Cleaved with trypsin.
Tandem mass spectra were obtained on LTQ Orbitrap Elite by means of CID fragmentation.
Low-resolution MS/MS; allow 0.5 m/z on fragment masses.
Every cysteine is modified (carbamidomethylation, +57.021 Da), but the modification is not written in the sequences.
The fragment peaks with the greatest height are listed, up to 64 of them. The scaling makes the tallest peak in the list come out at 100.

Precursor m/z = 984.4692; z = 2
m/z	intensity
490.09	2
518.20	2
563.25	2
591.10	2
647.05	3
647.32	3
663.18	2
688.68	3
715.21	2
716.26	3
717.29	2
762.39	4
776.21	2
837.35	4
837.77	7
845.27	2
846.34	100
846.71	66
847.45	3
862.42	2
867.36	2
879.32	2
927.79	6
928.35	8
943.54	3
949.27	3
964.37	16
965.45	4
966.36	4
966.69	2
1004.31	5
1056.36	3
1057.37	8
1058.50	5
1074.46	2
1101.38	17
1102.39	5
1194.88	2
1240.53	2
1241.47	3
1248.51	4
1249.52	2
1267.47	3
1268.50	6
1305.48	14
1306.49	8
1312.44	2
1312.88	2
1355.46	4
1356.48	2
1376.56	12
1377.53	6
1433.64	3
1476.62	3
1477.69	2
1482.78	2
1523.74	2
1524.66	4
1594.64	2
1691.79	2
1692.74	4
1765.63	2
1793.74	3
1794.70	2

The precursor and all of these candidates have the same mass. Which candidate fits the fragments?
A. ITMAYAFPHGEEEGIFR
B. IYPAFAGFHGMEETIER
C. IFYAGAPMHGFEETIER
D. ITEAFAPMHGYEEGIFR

Selected: B, IYPAFAGFHGMEETIER. The counts of b and y ions that match are 5 for A, 19 for B, 6 for C and 3 for D.

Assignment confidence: near certain
Explained peaks: y15++ at 846.34, y9 at 1101.38, y8 at 964.37, y11 at 1305.48, y12 at 1376.56, y11 iso1 at 1306.49, y16++ at 928.35, y12 iso1 at 1377.53, b9 at 1004.31, y9 iso1 at 1102.39, y13++ at 762.39, y8 iso1 at 965.45, y10 at 1248.51, b16 at 1793.74, y12++ at 688.68, y5 at 647.32, b16 iso1 at 1794.70, y6 at 776.21, y4 at 518.20, b8 at 867.36, b6 at 663.18, y15 at 1691.79, y14 at 1594.64, y10 iso1 at 1249.52